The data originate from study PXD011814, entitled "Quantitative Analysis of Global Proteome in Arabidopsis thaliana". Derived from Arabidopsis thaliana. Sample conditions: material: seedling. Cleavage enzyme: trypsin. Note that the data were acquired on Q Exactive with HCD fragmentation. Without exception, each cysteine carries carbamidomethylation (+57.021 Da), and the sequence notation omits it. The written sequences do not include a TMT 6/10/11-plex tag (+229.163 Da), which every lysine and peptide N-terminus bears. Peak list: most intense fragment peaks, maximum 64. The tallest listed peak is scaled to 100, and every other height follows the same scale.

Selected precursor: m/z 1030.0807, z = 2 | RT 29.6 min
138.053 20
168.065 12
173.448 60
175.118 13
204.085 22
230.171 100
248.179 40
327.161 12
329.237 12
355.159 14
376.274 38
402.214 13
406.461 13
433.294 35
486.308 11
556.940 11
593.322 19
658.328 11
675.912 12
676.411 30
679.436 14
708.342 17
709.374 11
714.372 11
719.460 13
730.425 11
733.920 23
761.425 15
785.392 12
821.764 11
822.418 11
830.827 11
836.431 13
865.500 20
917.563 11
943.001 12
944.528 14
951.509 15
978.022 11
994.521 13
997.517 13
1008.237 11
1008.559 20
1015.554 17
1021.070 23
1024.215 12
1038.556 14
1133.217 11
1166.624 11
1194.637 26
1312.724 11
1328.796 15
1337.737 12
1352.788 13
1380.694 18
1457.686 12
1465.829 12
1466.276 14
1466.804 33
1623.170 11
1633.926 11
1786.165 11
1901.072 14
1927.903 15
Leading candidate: TFDDKEWFVGK
Reliability: 95%
Mass error: +3.6 ppm; Explained intensity: 32%; Bond coverage: 6 of 10; Order not fixed by the main ion series: T1-D3, K5-E6, F8-V9
Fragment assignments: y1 = 376.274, y2 = 433.294, y4 = 679.436, y5 = 865.500, y7^2 = 676.411, y8^2 = 733.920, b3 = 593.322, b4 = 708.342, b6 = 1194.637, b7 = 1380.694, precursor-H2O^2 = 1021.070, intact tag = 230.171